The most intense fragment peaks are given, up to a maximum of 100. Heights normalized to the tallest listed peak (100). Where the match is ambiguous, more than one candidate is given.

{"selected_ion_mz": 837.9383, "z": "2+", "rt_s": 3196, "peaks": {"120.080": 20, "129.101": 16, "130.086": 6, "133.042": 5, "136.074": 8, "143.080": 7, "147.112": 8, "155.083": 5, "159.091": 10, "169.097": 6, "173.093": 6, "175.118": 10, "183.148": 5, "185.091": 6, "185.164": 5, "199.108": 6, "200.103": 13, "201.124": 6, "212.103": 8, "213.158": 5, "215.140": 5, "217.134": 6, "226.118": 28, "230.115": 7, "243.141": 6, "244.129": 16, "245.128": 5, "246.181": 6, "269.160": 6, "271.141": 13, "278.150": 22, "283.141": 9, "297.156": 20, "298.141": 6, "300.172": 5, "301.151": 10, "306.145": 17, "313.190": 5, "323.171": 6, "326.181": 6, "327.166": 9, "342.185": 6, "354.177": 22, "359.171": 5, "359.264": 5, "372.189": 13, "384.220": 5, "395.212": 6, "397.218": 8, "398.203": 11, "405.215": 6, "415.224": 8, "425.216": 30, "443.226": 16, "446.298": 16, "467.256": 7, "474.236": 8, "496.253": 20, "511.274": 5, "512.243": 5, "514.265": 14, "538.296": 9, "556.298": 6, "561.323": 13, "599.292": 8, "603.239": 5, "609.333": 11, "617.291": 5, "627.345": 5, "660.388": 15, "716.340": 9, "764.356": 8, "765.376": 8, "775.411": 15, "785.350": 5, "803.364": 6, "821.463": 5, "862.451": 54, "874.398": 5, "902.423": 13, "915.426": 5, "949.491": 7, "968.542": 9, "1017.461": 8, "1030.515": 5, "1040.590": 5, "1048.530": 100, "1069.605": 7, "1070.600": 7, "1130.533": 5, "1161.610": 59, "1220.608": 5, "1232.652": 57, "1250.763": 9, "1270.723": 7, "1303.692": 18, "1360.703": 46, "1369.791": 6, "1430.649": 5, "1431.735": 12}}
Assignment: AATAGAALWSDVDSLVK
Conf.: 60%
Not ruled out: ATAAGAALWSDVDSLVK, 40%
More than one peptide fits the precursor and some of the fragments.
Observed mass: 1673.862 Da
Interpreted peaks (first sequence): 129.101 [y(1)-H2O], 130.086 [y(1)-NH3], 143.080 [b(2)], 147.112 [y(1)], 155.083 [int AT-H2O], 159.091 [immonium W], 173.093 [int AT], 185.164 [int LV-CO], 200.103 [int AGA], 201.124 [int SL], 212.103 [int TAG-H2O], 213.158 [int LV], 226.118 [b(3)-H2O], 230.115 [int TAG], 244.129 [b(3)], 246.181 [y(2)], 271.141 [int AGAA], 297.156 [b(4)-H2O], 300.172 [int LW], 301.151 [int ATAG], 354.177 [b(5)-H2O], 359.264 [y(3)], 372.189 [b(5)], 425.216 [b(6)-H2O], 443.226 [b(6)], 446.298 [y(4)], 496.253 [b(7)-H2O], 514.265 [b(7)], 561.323 [y(5)], 609.333 [b(8)-H2O], 627.345 [b(8)], 660.388 [y(6)], 775.411 [y(7)], 862.451 [y(8)], 1030.515 [y(9)-H2O], 1048.530 [y(9)], 1161.610 [y(10)], 1232.652 [y(11)], 1303.692 [y(12)], 1360.703 [y(13)], 1431.735 [y(14)]

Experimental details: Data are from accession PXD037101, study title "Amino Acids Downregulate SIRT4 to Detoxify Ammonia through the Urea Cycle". Sampled organism(s): Mus musculus. Sample details: material: liver; extract: carbamyl-lysine peptide immunoenrichment. Digestion: trypsin. Instrument and fragmentation method: Orbitrap Fusion Lumos, HCD.